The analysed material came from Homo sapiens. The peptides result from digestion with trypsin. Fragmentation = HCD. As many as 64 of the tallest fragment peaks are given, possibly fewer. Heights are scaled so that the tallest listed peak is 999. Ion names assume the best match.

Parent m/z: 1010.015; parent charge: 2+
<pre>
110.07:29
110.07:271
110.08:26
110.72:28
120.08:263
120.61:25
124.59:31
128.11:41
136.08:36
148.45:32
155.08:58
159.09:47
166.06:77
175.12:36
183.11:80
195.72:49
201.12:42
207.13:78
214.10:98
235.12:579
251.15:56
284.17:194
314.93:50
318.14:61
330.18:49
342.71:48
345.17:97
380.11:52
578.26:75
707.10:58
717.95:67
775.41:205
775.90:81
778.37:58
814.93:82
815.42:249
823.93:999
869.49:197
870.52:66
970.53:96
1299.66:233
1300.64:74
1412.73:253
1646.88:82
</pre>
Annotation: y2 +HK at 284.17, y7 at 869.49, y8 +T at 970.53, y11 +DDV at 1299.66, y12 +L at 1412.73, y13++ +H at 775.41, y14 +P at 1646.88, y14++ at 823.93, y14-H2O++ at 814.93, y14-NH3++ at 815.42, a2 at 345.17, int(VT-H2O) at 183.11, int(VT) at 201.12, int(PH-CO) at 207.13, int(PH) at 235.12, int(HL) at 251.15, int(PHLDD) at 578.26, H immonium at 110.07, F immonium at 120.08, W immonium at 159.09
Candidate: WWPHLDDVTPFVELHK [very likely, 90%]
Modified residues: none
Calculated mass: 2018.0050 Da
Protein's organism: Homo sapiens
Measured neutral mass: 2018.015 Da
Stretches of unproven order: D6-V8, P10-L14, H15-K16